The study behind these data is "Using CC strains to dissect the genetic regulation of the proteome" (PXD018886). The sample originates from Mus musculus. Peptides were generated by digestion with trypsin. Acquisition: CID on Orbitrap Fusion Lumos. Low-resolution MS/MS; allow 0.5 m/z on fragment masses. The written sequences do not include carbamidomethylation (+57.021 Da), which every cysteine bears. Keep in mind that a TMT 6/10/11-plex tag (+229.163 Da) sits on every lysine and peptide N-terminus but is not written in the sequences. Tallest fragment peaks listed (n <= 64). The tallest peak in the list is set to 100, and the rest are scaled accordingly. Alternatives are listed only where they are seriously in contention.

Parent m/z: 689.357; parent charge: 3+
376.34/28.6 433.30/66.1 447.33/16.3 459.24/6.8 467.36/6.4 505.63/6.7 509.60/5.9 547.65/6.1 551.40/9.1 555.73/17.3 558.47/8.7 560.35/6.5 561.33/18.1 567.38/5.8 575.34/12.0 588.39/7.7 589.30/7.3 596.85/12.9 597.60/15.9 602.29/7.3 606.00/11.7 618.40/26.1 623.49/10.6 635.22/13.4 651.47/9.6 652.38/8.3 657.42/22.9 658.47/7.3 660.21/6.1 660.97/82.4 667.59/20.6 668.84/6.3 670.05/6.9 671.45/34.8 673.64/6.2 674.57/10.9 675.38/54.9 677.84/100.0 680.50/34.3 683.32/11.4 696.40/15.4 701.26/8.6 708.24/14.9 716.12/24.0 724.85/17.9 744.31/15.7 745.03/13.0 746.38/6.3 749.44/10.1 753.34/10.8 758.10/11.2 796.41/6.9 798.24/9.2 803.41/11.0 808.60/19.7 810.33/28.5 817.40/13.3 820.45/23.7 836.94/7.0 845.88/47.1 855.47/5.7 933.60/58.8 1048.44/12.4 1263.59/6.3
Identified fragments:
376.34	y1
433.30	y2
561.33	y3
618.40	y4
675.38	y5
746.38	y6
459.24	y8^2+
567.38	y10^2+
602.29	b3
749.44	b4
820.45	b5
933.60	b6
1048.44	b7
575.34	b8^2+
1263.59	b9
660.97	b10^2+
696.40	b11^2+
724.85	b12^2+
753.34	b13^2+
817.40	b14^2+
845.88	b15^2+
657.42	y5-H2O
558.47	y10-H2O^2+
623.49	b9-H2O^2+
808.60	b14-H2O^2+
836.94	b15-H2O^2+
803.41	y7 or b5-NH3
Possible identities:
1. DQEFAIDTNGAGGQGK (99%)
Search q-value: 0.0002; Source protein: Filamin-B (Flnb, Q80X90); Protein positions: 961-976; Taxon: Mus musculus; Neutral mass: 2065.049 Da